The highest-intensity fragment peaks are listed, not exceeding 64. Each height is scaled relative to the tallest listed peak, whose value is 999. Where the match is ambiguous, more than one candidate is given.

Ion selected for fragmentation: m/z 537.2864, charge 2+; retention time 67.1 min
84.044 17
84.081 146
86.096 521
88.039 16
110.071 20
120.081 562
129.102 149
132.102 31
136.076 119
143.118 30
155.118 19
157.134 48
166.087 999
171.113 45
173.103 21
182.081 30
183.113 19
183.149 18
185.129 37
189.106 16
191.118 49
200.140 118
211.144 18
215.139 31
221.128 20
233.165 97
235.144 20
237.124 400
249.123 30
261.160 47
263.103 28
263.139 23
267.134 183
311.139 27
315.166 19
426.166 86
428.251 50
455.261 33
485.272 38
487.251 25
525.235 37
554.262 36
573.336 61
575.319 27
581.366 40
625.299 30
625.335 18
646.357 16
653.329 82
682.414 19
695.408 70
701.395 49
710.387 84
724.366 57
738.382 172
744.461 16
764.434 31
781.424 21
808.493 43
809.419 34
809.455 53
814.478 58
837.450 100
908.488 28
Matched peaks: 166.087 [y1 +F] | 237.124 [y2 +A] | 185.129 [b2 +LA] | 428.251 [b4 +KD] | 575.319 [b5 +F] | 738.382 [b6 +Y] | 837.450 [b7 +V] | 908.488 [b8 +A] | 157.134 [a2] | 710.387 [a6] | 809.455 [a7] | 143.118 [internal-VA-CO] | 171.113 [internal-VA] | 200.140 [internal-AK] | 235.144 [internal-YV-CO] | 263.103 [internal-DF] | 263.139 [internal-YV] | 311.139 [internal-FY] | 315.166 [internal-AKD] | 426.166 [internal-DFY] | 525.235 [internal-DFYV] | 554.262 [internal-KDFY] | 84.081 [imm. K-NH3] | 86.096 [imm. L/I] | 88.039 [imm. D] | 120.081 [imm. F] | 136.076 [imm. Y]
Match: LAKDFYVAF (firm)
PTMs: none | Bond coverage: 6 of 8 | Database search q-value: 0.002 | Source protein: DNA replication licensing factor MCM6 (MCM6, Q14566) | Protein positions: 106-114 | Measured neutral mass: 1072.558 Da | Order taken from the database: L1-A2, K3-D4

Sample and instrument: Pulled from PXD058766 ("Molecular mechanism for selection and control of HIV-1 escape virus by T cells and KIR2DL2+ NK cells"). Species listed for the study: Homo sapiens and Human immunodeficiency virus 1. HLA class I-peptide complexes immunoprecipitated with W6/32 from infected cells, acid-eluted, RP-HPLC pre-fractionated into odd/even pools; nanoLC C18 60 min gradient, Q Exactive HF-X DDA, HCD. Keep in mind that nobody digested this sample with a protease before measuring it.